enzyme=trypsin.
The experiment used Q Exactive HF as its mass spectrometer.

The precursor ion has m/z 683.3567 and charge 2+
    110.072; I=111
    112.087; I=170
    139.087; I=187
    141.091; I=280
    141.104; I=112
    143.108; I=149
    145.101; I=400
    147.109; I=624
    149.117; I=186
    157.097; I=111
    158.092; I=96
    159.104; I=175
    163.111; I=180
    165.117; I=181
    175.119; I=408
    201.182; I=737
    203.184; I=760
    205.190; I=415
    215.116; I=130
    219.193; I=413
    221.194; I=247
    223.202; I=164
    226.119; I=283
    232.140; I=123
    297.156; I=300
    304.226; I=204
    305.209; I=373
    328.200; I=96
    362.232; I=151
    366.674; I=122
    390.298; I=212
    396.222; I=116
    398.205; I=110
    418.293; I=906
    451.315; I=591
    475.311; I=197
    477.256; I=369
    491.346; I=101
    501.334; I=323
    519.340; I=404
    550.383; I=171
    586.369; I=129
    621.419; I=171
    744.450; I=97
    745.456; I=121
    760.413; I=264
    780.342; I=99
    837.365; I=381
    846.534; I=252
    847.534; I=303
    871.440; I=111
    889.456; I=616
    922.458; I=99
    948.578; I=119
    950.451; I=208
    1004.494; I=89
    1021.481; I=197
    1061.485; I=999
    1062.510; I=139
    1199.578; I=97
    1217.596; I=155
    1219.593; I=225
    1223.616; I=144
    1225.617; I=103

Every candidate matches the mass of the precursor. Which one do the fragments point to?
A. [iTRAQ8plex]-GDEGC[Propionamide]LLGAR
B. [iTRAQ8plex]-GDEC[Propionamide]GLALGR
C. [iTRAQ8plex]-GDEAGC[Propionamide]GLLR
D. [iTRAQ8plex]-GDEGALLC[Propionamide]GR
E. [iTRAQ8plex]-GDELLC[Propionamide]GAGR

B ([iTRAQ8plex]-GDEC[Propionamide]GLALGR). b and y ions matched: 8 for A, 12 for B, 6 for C, 7 for D and 7 for E.

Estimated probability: 0.90
Peak assignments: 889.456 is y8; 175.119 is y1; 837.365 is b5; 305.209 is cleaved tag; 477.256 is b2; 760.413 is y7; 950.451 is b6; 1021.481 is b7; 112.087 is imm(R-NH3); 362.232 is b1; 215.116 is y2-NH3; 586.369 is y6; 232.140 is y2; 871.440 is y8-H2O; 922.458 is a6; 780.342 is b4; 158.092 is y1-NH3; 328.200 is y3-NH3; 1004.494 is y9